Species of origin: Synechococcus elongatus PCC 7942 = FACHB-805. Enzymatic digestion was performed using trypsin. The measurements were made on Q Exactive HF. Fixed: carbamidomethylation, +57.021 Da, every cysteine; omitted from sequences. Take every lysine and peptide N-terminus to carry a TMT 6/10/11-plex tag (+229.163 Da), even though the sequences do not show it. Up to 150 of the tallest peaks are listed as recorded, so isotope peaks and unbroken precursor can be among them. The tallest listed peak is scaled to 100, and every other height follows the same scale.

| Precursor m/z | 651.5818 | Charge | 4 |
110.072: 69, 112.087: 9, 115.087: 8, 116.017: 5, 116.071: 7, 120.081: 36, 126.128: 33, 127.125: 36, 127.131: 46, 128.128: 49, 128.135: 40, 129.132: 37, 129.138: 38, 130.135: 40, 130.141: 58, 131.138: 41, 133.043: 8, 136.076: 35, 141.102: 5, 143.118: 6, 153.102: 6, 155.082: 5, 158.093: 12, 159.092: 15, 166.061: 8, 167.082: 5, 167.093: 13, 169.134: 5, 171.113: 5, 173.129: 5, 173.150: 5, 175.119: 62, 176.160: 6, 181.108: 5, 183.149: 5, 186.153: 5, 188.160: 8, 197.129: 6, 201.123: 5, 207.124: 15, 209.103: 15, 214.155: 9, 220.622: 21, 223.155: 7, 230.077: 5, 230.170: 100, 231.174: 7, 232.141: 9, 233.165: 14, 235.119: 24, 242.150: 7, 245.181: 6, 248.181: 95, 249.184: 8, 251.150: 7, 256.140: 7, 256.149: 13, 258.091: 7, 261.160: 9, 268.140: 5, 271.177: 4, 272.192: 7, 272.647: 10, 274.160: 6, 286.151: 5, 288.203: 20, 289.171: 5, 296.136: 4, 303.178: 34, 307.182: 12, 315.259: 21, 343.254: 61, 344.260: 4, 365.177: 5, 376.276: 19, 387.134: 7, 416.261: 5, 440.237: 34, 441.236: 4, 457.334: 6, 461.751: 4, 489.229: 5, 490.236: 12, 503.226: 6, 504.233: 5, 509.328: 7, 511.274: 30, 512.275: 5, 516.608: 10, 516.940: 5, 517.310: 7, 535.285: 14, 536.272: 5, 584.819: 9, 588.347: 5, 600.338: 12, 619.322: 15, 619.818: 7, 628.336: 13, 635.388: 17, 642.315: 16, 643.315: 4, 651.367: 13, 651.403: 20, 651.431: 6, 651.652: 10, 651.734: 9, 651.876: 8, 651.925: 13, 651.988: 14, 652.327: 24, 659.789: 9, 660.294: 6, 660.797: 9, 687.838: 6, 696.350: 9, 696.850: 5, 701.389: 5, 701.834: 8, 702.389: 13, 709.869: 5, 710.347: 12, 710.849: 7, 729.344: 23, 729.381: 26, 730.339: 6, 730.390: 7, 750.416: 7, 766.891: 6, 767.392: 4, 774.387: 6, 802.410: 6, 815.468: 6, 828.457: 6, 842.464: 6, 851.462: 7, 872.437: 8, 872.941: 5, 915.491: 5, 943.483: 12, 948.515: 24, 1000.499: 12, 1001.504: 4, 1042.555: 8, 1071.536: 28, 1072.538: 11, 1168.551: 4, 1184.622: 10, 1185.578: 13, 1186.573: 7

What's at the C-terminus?
It is arginine (R).

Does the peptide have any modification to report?
Modifications to report: none.

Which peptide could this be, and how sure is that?
* IPCEINDNPHLAGTLSMAHAGR - confident, 99%

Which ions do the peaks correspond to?
whole tag at 230.170, imm(H) at 110.072, y1 at 175.119, b1 at 343.254, reporter ion at 130.141, reporter ion at 128.128, reporter ion at 127.131, reporter ion at 131.138, reporter ion at 128.135, reporter ion at 130.135, reporter ion at 129.138, reporter ion at 129.132, reporter ion at 127.125, y4 at 440.237, y3 at 303.178, reporter ion at 126.128, y5 at 511.274, b7 at 1071.536, b4 at 729.381, y7 at 729.344, y4^2 at 220.622, a1 at 315.259, y6 at 642.315, b8 at 1185.578, y9 at 943.483, b10^2 at 710.347, y1-17 at 158.093, b3 at 600.338, y10 at 1000.499, b7+i at 1072.538, y12 at 1184.622, y2 at 232.141, imm(R-17) at 112.087, b10-17^2 at 701.834, imm(C(cam)) at 133.043, b14-18^2 at 872.437, int(PCE) at 387.134, b4+i at 730.390, int(LAG) at 242.150, b10^2+i at 710.849, whole tag+i at 231.174, y5^2 at 256.140, b8+i at 1186.573, b5 at 842.464, b11^2 at 766.891, b12^2 at 802.410, y7^2 at 365.177, a4 at 701.389, y5+i at 512.275, b14-18^2+i at 872.941, y14^2 at 709.869, y11^2 at 536.272, y3-17 at 286.151, y4+i at 441.236, b1+i at 344.260, y10+i at 1001.504, y6+i at 643.315, b11^2+i at 767.392, b8-17 at 1168.551
Further peaks fit a co-eluting peptide: RCETACPTDFLSIR, charge 3, m/z 652.33; its peaks: y2 at 288.203, y5 at 635.388, y6 at 750.416, y7 at 851.462, y8 at 948.515